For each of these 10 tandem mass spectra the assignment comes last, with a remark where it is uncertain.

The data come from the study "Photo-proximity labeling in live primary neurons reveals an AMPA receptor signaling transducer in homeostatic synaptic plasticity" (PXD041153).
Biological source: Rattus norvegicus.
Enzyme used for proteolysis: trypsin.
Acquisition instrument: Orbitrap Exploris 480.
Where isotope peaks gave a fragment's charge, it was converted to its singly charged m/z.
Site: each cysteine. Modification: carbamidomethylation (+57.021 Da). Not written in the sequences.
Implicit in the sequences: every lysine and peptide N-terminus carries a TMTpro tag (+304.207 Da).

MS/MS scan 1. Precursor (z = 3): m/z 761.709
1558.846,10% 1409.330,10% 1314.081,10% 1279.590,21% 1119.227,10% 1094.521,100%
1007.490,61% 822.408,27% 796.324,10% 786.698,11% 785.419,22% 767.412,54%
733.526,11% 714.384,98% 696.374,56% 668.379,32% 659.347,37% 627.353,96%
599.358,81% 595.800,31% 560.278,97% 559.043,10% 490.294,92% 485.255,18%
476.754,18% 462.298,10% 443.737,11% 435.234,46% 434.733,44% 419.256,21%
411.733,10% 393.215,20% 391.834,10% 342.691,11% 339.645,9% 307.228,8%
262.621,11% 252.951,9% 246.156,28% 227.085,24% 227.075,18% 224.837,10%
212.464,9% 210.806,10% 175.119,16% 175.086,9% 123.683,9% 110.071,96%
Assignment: no peptide assigned

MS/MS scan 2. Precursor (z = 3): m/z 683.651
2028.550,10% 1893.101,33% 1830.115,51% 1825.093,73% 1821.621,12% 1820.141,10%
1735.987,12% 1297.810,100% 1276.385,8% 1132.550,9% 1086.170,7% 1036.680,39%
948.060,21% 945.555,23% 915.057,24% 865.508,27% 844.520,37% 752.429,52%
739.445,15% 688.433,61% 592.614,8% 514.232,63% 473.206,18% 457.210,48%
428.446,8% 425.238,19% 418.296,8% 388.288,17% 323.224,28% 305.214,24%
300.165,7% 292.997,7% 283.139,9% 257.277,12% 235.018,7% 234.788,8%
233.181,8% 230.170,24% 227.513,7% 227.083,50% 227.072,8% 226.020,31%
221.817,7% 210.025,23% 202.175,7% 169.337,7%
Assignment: unidentified

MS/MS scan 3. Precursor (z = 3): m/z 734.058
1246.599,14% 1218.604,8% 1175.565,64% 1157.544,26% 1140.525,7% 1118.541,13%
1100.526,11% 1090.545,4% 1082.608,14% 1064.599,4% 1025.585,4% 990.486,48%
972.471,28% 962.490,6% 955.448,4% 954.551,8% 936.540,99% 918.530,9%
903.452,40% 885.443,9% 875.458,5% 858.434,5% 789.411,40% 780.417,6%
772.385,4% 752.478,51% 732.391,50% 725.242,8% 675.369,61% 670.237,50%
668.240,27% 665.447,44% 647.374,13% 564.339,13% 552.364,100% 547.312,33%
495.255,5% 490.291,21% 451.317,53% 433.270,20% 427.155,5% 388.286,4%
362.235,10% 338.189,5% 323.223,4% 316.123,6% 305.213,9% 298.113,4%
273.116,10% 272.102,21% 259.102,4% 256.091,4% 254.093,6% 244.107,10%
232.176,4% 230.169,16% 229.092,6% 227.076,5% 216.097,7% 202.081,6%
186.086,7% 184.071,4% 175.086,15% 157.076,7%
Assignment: no confident match

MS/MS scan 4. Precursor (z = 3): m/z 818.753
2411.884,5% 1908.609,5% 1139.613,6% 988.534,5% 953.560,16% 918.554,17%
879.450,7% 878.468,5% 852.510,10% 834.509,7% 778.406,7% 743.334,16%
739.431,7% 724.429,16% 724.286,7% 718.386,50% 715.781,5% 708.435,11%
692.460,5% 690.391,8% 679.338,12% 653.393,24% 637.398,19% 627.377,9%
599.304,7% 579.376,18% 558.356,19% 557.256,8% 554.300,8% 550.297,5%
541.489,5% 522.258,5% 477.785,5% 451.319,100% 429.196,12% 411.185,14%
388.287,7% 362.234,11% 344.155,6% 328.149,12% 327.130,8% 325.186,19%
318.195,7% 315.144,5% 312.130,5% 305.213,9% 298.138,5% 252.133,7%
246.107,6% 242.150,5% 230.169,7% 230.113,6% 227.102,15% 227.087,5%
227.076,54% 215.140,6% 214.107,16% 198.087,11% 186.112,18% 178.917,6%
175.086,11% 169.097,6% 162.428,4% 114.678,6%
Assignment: unassigned

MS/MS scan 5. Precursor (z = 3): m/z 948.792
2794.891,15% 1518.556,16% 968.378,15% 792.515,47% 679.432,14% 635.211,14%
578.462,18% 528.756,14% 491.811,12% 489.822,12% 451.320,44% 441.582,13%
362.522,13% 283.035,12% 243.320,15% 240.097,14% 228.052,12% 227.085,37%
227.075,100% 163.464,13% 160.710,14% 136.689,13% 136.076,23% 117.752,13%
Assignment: no peptide assigned

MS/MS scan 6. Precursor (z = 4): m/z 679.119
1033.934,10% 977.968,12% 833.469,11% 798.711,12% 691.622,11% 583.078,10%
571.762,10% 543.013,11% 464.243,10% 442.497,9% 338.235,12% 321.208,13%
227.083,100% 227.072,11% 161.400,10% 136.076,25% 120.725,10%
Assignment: unknown

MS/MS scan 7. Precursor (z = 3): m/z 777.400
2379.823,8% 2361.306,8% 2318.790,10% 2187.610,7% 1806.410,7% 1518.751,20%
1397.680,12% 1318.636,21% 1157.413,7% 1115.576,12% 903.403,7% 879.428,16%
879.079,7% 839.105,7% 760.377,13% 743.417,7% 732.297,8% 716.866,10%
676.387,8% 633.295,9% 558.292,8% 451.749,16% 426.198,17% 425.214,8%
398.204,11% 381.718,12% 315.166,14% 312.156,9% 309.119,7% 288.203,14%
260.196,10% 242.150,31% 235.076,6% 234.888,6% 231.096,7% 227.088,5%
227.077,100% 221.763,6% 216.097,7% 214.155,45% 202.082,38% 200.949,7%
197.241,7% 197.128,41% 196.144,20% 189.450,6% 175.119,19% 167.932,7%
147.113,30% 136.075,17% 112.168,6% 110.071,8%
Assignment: unassigned

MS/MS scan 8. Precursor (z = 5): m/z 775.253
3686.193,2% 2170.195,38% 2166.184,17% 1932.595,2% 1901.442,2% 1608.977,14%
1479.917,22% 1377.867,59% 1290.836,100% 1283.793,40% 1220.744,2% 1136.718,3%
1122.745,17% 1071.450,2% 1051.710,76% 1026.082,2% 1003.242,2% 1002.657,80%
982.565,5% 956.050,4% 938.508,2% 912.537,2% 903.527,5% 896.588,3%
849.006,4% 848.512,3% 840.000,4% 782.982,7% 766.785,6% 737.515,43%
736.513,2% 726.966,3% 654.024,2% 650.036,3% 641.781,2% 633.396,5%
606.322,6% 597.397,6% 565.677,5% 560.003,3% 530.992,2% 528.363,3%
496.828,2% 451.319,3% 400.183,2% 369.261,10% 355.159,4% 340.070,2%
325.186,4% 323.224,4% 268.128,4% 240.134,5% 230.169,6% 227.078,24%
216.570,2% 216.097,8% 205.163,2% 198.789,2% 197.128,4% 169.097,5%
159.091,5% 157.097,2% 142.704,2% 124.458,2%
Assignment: KPPAPPSPVQSQSPSTNWSPAAPAKK [probable, 90%]
Calculated monoisotopic mass: 3871.2102 Da; Matched intensity: 71%; Organism: Rattus norvegicus; Residues the ladder does not order: P2-A4, P5-S7, P8-V9, Q10-T16, N17-W18, P23-K25
Assignments: 451.319: y1, 1051.710: y4, 1122.745: y5, 597.397: y6++, 1290.836: y7, 1377.867: y8, 560.003: y10+++, 737.515: b1, 369.261: b1++, 1002.657: b4, 1283.793: b7, 1479.917: b9, 633.396: b7-H2O++, 903.527: b12-NH3++, 169.097: internal-PA, 197.128: internal-PV, 216.097: internal-QS, 240.134: internal-PAA, 325.186: internal-PVQ, 400.183: internal-SQSP, 606.322: internal-PPSPVQ, 159.091: immonium W

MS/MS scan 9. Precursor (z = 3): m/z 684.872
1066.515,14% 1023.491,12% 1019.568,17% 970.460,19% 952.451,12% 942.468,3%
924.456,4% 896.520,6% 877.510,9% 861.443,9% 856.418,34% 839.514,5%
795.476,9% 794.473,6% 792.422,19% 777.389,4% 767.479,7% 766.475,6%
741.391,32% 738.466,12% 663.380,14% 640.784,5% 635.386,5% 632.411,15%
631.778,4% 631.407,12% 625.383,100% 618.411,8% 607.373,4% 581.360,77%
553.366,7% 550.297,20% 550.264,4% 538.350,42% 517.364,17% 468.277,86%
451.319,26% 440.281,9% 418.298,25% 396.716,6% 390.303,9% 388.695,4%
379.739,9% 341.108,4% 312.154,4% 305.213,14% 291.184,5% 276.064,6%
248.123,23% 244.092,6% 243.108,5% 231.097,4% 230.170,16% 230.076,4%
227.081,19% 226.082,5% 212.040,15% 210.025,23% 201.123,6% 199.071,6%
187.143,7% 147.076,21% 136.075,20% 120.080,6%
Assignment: no confident match

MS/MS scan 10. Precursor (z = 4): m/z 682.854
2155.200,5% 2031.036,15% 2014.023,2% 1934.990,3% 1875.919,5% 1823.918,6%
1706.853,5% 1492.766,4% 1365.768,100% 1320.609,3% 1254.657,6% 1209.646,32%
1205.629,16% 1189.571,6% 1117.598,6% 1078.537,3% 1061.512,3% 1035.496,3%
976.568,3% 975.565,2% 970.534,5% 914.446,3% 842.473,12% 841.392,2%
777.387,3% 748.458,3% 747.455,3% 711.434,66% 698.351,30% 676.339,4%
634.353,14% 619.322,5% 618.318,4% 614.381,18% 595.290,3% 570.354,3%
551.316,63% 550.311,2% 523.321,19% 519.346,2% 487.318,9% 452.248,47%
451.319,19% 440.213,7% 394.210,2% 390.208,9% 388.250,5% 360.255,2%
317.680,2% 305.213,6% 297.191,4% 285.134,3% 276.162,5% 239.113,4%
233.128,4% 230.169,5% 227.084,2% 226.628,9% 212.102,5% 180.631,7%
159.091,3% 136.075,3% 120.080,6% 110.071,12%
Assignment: M[Oxidation]VM[Oxidation]PGGIDVHTHFQMPYK [confident, 99%]
Calculated monoisotopic mass: 2727.3832 Da; Matched intensity: 59%; Organism: Rattus norvegicus; Residues the ladder does not order: P4-I7, D8-V9, H10-T11
Assignments: 451.319: y1, 614.381: y2, 711.434: y3, 842.473: y4, 970.534: y5, 1117.598: y6, 1254.657: y7, 1492.766: y9, 1706.853: y11, 2031.036: y15, 452.248: b1, 551.316: b2, 698.351: b3, 619.322: y7-NH3++, 2014.023: y15-NH3, 487.318: b2-CH4SO, 634.353: b3-CH4SO, 777.387: b4-H2O, 523.321: a2, 212.102: internal-PGG, 239.113: internal-HT, 285.134: internal-HF, 440.213: internal-PGGID, 110.071: immonium H, 120.080: immonium F, 136.075: immonium Y, 305.213: whole tag